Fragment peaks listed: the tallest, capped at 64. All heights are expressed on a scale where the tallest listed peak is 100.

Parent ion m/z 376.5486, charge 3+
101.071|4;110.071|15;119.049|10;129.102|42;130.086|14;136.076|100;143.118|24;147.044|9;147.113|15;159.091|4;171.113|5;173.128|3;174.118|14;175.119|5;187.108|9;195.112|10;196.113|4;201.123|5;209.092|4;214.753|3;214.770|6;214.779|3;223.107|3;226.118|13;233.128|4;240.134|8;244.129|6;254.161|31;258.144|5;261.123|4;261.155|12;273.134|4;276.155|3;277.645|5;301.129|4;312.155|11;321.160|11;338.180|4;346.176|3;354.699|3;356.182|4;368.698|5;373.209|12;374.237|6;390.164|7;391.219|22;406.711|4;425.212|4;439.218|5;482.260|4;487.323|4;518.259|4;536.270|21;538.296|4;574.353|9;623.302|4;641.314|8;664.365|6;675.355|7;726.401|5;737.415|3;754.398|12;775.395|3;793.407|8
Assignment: RPHYSLLNK [99%]
PTMs: none
Chemical formula: C51H82N16O13
Precursor error: -0.7 ppm
Explained intensity: 66%
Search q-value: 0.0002
Fragment ions: y1+ = 147.113 | y2+ = 261.155 | y3+ = 374.237 | y4+ = 487.323 | y5+ = 574.353 | y6+ = 737.415 | b2+ = 254.161 | b3+ = 391.219 | b3++ = 196.113 | b4++ = 277.645 | b5+ = 641.314 | b5++ = 321.160 | b6+ = 754.398 | y1-H2O+ = 129.102 | y1-NH3+ = 130.086 | y2-NH3+ = 244.129 | b3-H2O+ = 373.209 | b3-H2O++ = 187.108 | b4-H2O+ = 536.270 | b5-H2O+ = 623.302 | b5-H2O++ = 312.155 | b6-H2O++ = 368.698 | b8-H2O++ = 482.260 | a6+ = 726.401 | int SL-CO = 173.128 | int SL = 201.123 | int HY-CO = 273.134 | int HY = 301.129 | Imm-H = 110.071 | Imm-Y = 136.076

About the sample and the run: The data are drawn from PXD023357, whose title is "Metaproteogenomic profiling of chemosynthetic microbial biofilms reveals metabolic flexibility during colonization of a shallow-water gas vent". Sample details: organism: microbial mat metagenome (Epsilon- and Gammaproteobacteria); material: filamentous microbial biofilm; setting: shallow-water marine gas vent, about 3 m depth; extract: total protein, Laemmli buffer and urea, in-gel trypsin digest; method: label-free nanoLC-MS/MS, C18, Q Exactive HF, data-dependent acquisition. Proteolytic enzyme: trypsin.